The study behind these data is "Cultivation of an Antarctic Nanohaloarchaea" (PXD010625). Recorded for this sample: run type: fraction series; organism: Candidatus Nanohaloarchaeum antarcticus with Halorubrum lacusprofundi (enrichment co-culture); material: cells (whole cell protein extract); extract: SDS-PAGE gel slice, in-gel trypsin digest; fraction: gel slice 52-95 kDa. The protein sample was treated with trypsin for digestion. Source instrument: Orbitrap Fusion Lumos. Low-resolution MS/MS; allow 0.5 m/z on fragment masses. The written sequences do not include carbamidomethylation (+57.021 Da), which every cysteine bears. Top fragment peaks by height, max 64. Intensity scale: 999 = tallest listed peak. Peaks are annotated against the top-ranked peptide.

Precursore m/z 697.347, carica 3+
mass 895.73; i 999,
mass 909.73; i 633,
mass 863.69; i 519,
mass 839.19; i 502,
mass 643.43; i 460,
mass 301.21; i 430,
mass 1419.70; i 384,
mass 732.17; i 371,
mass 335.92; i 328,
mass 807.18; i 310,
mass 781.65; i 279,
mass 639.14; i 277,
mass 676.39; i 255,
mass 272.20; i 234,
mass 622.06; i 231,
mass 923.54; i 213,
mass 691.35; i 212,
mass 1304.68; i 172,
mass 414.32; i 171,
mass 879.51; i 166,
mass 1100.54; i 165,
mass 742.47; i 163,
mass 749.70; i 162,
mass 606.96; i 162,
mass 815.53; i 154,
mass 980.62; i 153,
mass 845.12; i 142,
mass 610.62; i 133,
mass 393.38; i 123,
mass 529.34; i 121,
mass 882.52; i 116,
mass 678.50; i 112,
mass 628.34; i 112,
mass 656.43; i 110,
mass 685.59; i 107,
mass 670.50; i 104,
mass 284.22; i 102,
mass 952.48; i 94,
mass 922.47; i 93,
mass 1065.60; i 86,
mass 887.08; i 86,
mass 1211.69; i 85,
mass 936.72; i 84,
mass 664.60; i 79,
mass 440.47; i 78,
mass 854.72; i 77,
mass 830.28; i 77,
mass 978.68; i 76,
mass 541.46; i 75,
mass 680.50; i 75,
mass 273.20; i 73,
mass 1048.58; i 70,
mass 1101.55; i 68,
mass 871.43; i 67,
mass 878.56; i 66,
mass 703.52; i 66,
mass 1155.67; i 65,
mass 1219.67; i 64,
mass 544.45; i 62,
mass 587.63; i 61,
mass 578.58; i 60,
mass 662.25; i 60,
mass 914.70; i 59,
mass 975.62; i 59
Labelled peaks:
* 301.21 = b2+
* 414.32 = b3+
* 529.34 = b4+
* 610.62 = y11++
* 628.34 = b5+
* 639.14 = y12++
* 643.43 = y18+++
* 685.59 = b6+
* 703.52 = y13++
* 732.17 = y14++
* 742.47 = y6+
* 781.65 = y15++
* 839.19 = y16++
* 871.43 = b8+
* 879.51 = y7+
* 895.73 = y17++
* 978.68 = y8+
* 1048.58 = y9-NH3+
* 1065.60 = y9+
* 1211.69 = b12+
* 1219.67 = y11+
Peptide: YHLDVGEGPGSVHHM(ox)VALR, probability 99%
Mods: oxidation on M15
Elemental formula: C91H140N28O27S
Matched intensity: 42%
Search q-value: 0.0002
Residues the ladder does not order: P9-G10, H14-R19